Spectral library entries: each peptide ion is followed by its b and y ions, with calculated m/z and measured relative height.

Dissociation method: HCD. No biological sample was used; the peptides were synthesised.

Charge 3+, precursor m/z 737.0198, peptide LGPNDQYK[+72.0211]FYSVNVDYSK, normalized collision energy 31
911.447|1.000 = y8+
1074.510|0.965 = y9+
725.346|0.811 = y6+
512.235|0.795 = y4+
397.208|0.554 = y3+
824.415|0.507 = y7+
988.457|0.444 = b16++
988.473|0.444 = b8+
788.357|0.402 = b7+
1221.579|0.396 = y10+
971.447|0.354 = y15++
497.235|0.296 = b5+
611.293|0.293 = y10++
611.304|0.293 = y5+
147.113|0.280 = y1+
199.108|0.266 = y3++
234.145|0.245 = y2+
494.740|0.219 = b8++
1135.542|0.216 = b9+
625.294|0.156 = b6+
171.113|0.088 = b2+
268.166|0.040 = b3+
382.208|0.037 = b4+
1421.695|0.030 = y11+
537.759|0.025 = y9++
711.351|0.022 = y11++

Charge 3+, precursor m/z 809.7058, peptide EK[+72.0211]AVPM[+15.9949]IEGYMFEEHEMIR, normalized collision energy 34
175.119|1.000 = y1+
330.166|0.152 = b2+
401.203|0.127 = b3+
1221.539|0.126 = y9+
288.203|0.122 = y2+
685.345|0.118 = y5+
1441.624|0.106 = y11+
500.271|0.093 = b4+

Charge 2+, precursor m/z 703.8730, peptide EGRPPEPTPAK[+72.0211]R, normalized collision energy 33
1064.573|1.000 = y9+
343.172|0.710 = b3+
741.425|0.499 = y6+
532.790|0.479 = y9++
639.352|0.432 = y11++
175.119|0.333 = y1+
666.321|0.263 = b6+
864.421|0.146 = b8+
1232.627|0.130 = b11+
967.521|0.099 = y8+
1032.511|0.098 = b10+
543.325|0.061 = y4+
870.468|0.025 = y7+
484.264|0.023 = y8++
371.216|0.019 = y6++
440.225|0.017 = b4+
446.272|0.014 = y3+
375.235|0.012 = y2+

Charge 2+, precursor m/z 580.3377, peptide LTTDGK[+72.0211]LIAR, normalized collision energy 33
945.536|1.000 = y8+
729.462|0.640 = y6+
844.489|0.563 = y7+
472.324|0.318 = y4+
1046.584|0.291 = y9+
175.119|0.221 = y1+
215.139|0.211 = b2+
246.156|0.199 = y2+
359.240|0.175 = y3+
672.440|0.092 = y5+
985.556|0.030 = b9+
688.351|0.017 = b6+
493.282|0.016 = b9++
344.679|0.013 = b6++
365.235|0.011 = y6++
431.214|0.011 = b4+
914.519|0.008 = b8+

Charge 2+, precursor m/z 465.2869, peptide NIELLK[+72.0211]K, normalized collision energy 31
702.440|1.000 = y5+
347.229|0.468 = y2+
573.397|0.405 = y4+
228.134|0.396 = b2+
460.313|0.248 = y3+
147.113|0.234 = y1+
357.177|0.082 = b3+
470.261|0.023 = b4+
351.723|0.012 = y5++
815.524|0.006 = y6+

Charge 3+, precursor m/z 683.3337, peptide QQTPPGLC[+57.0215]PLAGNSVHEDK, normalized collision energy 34
1166.580|1.000 = y11+
956.443|0.835 = y9+
845.914|0.745 = y16++
885.406|0.719 = y8+
528.241|0.576 = y4+
722.383|0.420 = b7+
882.414|0.271 = b8+
797.388|0.265 = y15++
583.794|0.233 = y11++
1069.527|0.215 = y10+
257.124|0.205 = b2+
609.299|0.185 = b6+
358.172|0.165 = b3+
147.113|0.156 = y1+
714.342|0.132 = y6+
262.140|0.126 = y2+
1326.611|0.120 = y12+
627.310|0.115 = y5+
1163.588|0.109 = b11+
391.182|0.099 = y3+
663.809|0.093 = y12++
828.385|0.092 = y7+
1593.769|0.092 = y15+
478.725|0.068 = y9++
443.207|0.050 = y8++
1496.716|0.045 = y14+
896.438|0.036 = y17++
357.674|0.016 = y6++

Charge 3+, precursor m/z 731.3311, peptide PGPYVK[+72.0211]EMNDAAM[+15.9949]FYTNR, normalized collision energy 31
277.140|1.000 = y4++
700.341|0.734 = y5+
514.266|0.726 = b5+
553.273|0.586 = y4+
415.198|0.438 = b4+
714.382|0.410 = b6+
175.119|0.350 = y1+
843.425|0.261 = b7+
847.377|0.243 = y6+
602.271|0.242 = b10++
918.414|0.241 = y7+
155.081|0.228 = b2+
1203.535|0.154 = b10+
289.162|0.131 = y2+
424.192|0.119 = y6++
422.216|0.102 = b7++
252.134|0.086 = b3+
974.465|0.082 = b8+
357.695|0.073 = b6++
637.790|0.070 = b11++
989.451|0.065 = y8+
1345.609|0.057 = b12+
1218.521|0.047 = y10+
970.930|0.040 = y15++
1104.478|0.036 = y9+
1274.572|0.033 = b11+
552.743|0.028 = y9++
350.674|0.020 = y5++
459.711|0.013 = y7++
1349.561|0.012 = y11+
1478.604|0.010 = y12+
889.398|0.007 = y14++
544.758|0.004 = b9++

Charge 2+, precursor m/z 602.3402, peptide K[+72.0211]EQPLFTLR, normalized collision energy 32
746.456|1.000 = y6+
175.119|0.606 = y1+
330.166|0.462 = b2+
458.225|0.343 = b3+
288.203|0.340 = y2+
874.515|0.292 = y7+
389.251|0.177 = y3+
1003.557|0.154 = y8+
536.319|0.122 = y4+
649.403|0.071 = y5+
916.477|0.045 = b7+
515.284|0.012 = b8++

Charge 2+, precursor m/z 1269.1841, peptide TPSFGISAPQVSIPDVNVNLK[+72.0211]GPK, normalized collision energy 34
1252.690|1.000 = y11+
1776.985|0.359 = y16+
501.303|0.276 = y4+
728.430|0.244 = y6+
1040.610|0.230 = y9+
199.108|0.212 = b2+
1452.806|0.191 = y13+
941.541|0.187 = y8+
301.187|0.167 = y3+
761.383|0.160 = b8+
840.470|0.135 = y15++
490.230|0.115 = b5+
614.387|0.113 = y5+
827.499|0.100 = y7+
603.314|0.094 = b6+
690.346|0.083 = b7+
286.140|0.080 = b3+
1365.774|0.069 = y12+
1155.637|0.060 = y10+
1551.874|0.054 = y14+
147.113|0.052 = y1+

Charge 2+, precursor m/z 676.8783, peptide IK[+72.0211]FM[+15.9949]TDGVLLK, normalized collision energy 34
147.113|1.000 = y1+
260.197|0.849 = y2+
980.476|0.625 = b8+
1093.560|0.539 = b9+
881.407|0.312 = b7+
373.281|0.296 = y3+
529.371|0.155 = y5+
1206.644|0.091 = b10+
824.386|0.081 = b6+
472.349|0.061 = y4+
709.359|0.053 = b5+
441.207|0.033 = b7++

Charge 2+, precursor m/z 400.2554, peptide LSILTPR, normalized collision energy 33
599.388|1.000 = y5+
175.119|0.765 = y1+
201.123|0.655 = b2+
373.219|0.504 = y3+
486.303|0.258 = y4+
314.207|0.123 = b3+
272.172|0.079 = y2+
300.197|0.025 = y5++